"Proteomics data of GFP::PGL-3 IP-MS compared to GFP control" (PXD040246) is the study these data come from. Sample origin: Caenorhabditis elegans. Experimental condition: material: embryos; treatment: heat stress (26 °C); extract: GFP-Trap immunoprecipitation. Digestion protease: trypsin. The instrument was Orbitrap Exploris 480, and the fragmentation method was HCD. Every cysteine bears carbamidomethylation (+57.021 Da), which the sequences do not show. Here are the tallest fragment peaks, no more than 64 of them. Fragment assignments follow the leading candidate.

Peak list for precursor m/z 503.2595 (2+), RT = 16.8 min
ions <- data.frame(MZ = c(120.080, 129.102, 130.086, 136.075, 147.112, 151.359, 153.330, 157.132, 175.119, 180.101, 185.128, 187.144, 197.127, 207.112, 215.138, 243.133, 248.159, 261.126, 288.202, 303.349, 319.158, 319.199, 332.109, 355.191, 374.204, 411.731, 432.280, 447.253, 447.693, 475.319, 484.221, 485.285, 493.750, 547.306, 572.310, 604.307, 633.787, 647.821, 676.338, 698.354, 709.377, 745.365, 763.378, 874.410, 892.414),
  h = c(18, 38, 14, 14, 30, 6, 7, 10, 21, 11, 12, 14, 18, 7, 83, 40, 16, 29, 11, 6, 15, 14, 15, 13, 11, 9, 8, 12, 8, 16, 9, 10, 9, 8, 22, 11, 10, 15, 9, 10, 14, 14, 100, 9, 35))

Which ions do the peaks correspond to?
147.112 y1 +K
248.159 y2 +T
319.199 y3 +A
432.280 y4 +L
547.306 y5 +D
763.378 y7 +SE
892.414 y8 +E
243.133 b2 +LE
129.102 y1-H2O
130.086 y1-NH3
745.365 y7-H2O
874.410 y8-H2O
215.138 a2
157.132 internal-LA-CO
185.128 internal-LA
332.109 internal-SED

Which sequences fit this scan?
LESEDLATK (prob. 0.99)

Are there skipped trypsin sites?
Zero missed sites.

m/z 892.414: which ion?
m/z 892.414: y8, the last 8 residues (ESEDLATK), charge 1+.

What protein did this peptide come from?
BSD domain-containing protein (gtf-2h1, O44499), residues 357 to 365.

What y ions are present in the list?
y1, y2, y3, y4, y5, y7 and y8.